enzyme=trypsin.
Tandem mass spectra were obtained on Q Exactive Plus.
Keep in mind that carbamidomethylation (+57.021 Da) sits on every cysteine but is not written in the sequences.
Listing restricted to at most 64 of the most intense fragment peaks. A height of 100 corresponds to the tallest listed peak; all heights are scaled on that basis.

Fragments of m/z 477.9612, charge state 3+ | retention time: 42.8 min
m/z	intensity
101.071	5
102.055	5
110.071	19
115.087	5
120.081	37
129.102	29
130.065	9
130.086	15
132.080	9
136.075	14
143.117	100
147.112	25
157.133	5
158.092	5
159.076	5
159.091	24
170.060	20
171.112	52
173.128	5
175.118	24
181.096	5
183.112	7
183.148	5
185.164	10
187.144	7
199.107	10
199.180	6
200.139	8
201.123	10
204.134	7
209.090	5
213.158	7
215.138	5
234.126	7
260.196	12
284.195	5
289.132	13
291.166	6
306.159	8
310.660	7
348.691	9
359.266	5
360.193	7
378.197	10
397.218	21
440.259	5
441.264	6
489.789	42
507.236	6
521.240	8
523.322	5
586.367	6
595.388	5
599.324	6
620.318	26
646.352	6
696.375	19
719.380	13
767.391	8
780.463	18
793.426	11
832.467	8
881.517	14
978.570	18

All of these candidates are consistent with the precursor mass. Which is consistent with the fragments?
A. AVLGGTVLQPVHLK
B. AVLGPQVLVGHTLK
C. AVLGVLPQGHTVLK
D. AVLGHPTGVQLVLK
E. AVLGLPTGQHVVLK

E.

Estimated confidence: firm, 99%
Interpreted peaks:
143.117 → a2
171.112 → b2
489.789 → y9++
129.102 → y1-H2O
147.112 → y1
110.071 → Imm-H
780.463 → y7
978.570 → y9
130.086 → y1-NH3
881.517 → y8
260.196 → y2
441.264 → y8++
359.266 → y3
101.071 → Imm-Q
595.388 → y5
284.195 → b3
Probably co-isolated: WFLESSGK (2+, m/z 477.24): y2 204.134, y3 291.166, y4 378.197, y5 507.236, y7 767.391